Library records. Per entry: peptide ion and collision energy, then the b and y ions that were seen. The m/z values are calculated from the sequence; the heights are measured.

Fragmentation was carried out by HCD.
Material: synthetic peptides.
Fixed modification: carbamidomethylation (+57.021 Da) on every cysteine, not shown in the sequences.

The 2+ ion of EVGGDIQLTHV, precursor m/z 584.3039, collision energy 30
-----
939.489 : 100 <y9>
229.118 : 30 <b2>
597.336 : 30 <y5>
710.420 : 21 <y6>
825.446 : 13 <y7>
882.468 : 11 <y8>
343.161 : 7 <b4>
519.783 : 4 <y10²⁺>
286.140 : 3 <b3>
571.272 : 3 <b6>
470.248 : 2 <y9²⁺>
1038.558 : 2 <y10>
-----

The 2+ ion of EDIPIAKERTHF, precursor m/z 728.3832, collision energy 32
-----
549.806 : 100 <y9²⁺>
1098.605 : 61 <y9>
888.469 : 41 <y7>
245.077 : 39 <b2>
606.348 : 26 <y10²⁺>
817.432 : 16 <y6>
689.337 : 13 <y5>
1001.553 : 10 <y8>
560.294 : 8 <y4>
444.738 : 7 <y7²⁺>
303.145 : 6 <y2>
358.161 : 6 <b3>
455.214 : 6 <b4>
645.844 : 4 <b11²⁺>
501.280 : 3 <y8²⁺>
-----

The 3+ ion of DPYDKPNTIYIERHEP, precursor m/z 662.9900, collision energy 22
-----
936.468 : 100 <y15²⁺>
116.071 : 71 <y1>
684.849 : 71 <y11²⁺>
943.463 : 71 <y7>
806.410 : 57 <y13²⁺>
472.235 : 43 <y7²⁺>
748.896 : 43 <y12²⁺>
871.928 : 43 <b14²⁺>
887.942 : 43 <y14²⁺>
466.211 : 29 <b8²⁺>
491.177 : 29 <b4>
522.753 : 29 <b9²⁺>
667.316 : 29 <y5>
780.400 : 29 <y6>
213.087 : 14 <b2>
269.640 : 14 <y4²⁺>
604.285 : 14 <b10²⁺>
931.416 : 14 <b8>
-----